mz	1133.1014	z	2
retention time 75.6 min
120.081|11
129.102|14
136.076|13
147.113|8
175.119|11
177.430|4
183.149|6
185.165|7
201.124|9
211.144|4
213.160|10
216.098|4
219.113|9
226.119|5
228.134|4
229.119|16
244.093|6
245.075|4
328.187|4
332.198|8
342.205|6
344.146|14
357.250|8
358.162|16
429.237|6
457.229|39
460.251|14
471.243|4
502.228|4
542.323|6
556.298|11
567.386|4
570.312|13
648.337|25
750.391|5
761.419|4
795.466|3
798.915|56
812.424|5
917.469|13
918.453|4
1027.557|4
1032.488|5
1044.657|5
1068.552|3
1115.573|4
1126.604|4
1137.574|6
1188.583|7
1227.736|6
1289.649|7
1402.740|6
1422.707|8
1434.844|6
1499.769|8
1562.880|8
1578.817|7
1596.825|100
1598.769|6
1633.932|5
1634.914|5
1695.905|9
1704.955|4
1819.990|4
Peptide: LDEVIVPPLTGVDTGAIDLGDR
Certainty: near certain
Modified residues: none
Monoisotopic mass: 2264.1900 Da
Share of listed intensity explained: 60%
Precursor neutral mass: 2264.188 Da
Residues whose order the peaks leave open: L1-D2, P8-T10, G11-V12, T14-D18, L19-D21
Interpreted peaks:
mz,ion
175.119,y1
460.251,y4
917.469,y9
1032.488,y10
1188.583,y12
1499.769,y15
750.391,y15^2+
1596.825,y16
798.915,y16^2+
1695.905,y17
229.119,b2
358.162,b3
457.229,b4
570.312,b5
1578.817,y16-H2O
201.124,a2
429.237,a4
183.149,internal PL-CO
185.165,internal VI-CO
211.144,internal PL
213.160,internal VI
245.075,internal DE
342.205,internal EVI
344.146,internal DEV

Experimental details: Sample details: organism: Metallosphaera javensis and Candidatus Micrarchaeota ARM-1; material: whole cells; treatment: co-culture with symbiont ARM-1. The protein sample was treated with trypsin for digestion. The peptide ions were fragmented by HCD; the mass spectrometer was Orbitrap Exploris 480.